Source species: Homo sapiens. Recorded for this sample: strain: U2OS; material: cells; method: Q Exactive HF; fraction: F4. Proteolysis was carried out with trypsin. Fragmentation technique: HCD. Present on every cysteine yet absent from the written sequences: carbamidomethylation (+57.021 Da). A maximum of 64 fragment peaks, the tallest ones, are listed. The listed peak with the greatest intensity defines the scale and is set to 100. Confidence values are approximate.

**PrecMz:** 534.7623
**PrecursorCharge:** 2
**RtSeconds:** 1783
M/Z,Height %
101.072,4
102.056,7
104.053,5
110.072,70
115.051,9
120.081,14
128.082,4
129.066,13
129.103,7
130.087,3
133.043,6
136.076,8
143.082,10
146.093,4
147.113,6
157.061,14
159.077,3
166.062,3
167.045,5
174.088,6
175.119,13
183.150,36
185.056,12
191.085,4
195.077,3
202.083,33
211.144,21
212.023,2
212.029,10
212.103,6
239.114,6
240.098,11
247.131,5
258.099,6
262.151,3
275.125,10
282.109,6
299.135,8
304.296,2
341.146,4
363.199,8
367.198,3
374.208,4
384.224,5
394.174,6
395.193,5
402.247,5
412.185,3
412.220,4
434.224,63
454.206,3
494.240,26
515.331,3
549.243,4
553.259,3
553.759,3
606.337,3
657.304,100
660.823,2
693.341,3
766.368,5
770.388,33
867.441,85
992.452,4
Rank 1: SNPLYMTSR
Confidence: near certain
Runners-up: none
Monoisotopic mass: 1067.5070 Da
Matched intensity: 63%
Source protein: Ciliogenesis and planar polarity effector 1 (CPLANE1, Q9H799)
Taxon: Homo sapiens
Matched peaks: imm. M at 104.053, imm. Y at 136.076, a(2) at 174.088, y(1) at 175.119, internal-PL-CO at 183.150, b(2)-NH3 at 185.056, b(2) at 202.083, internal-PL at 211.144, internal-NP at 212.103, y(2) at 262.151, b(3)-NH3 at 282.109, b(3) at 299.135, y(3) at 363.199, internal-PLY at 374.208, a(4) at 384.224, b(4)-NH3 at 395.193, b(4) at 412.220, y(7)²⁺ at 434.224, y(4) at 494.240, y(5) at 657.304, y(6) at 770.388, y(7) at 867.441